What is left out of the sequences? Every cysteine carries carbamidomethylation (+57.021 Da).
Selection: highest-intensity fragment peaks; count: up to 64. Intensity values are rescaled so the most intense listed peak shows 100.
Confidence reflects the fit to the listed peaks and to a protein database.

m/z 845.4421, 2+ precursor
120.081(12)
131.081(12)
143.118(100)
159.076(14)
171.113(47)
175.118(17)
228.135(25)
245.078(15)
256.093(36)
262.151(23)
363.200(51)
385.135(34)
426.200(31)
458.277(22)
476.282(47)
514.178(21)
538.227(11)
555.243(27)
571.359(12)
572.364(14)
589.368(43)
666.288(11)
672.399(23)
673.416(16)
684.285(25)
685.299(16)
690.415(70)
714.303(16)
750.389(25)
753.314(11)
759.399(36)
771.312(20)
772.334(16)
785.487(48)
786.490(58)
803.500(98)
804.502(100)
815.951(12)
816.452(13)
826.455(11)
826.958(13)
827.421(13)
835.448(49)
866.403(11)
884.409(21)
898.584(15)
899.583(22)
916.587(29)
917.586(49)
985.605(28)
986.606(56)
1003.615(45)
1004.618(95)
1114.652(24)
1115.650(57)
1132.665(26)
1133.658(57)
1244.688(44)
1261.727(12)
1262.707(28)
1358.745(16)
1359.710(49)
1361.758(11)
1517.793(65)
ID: (+42.01)-LGTDEESILTLLTSR
Estimated confidence: 90%
Modified residues: acetylation on the N-terminus
Elemental formula: C72H124N18O28
Calculated mass: 1688.8832 Da
Error: -8.0 ppm
Protein: Annexin A5 (ANXA5, P08758)
Measured neutral mass: 1688.870 Da
Order taken from the database: L1-E5
Assignments:
| m/z | ion |
|---|---|
| 131.08 | int. GT-28 |
| 159.08 | int. GT |
| 175.12 | y1 |
| 245.08 | int. DE |
| 262.15 | y2 |
| 363.20 | y3 |
| 458.28 | y4-18 |
| 476.28 | y4 |
| 571.36 | y5-18 |
| 589.37 | y5 |
| 672.40 | y6-18 |
| 690.42 | y6 |
| 759.40 | y14-17(2+) |
| 785.49 | y7-18 |
| 803.50 | y7 |
| 804.50 | y7+i |
| 898.58 | y8-18 |
| 916.59 | y8 |
| 985.61 | y9-18 |
| 1003.62 | y9 |
| 1114.65 | y10-18 |
| 1115.65 | y10-17 |
| 1132.67 | y10 |
| 1244.69 | y11-17 |
| 1359.71 | y12-17 |
| 1517.79 | y14-17 |

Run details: Organism of origin: Homo sapiens. These are HCD spectra.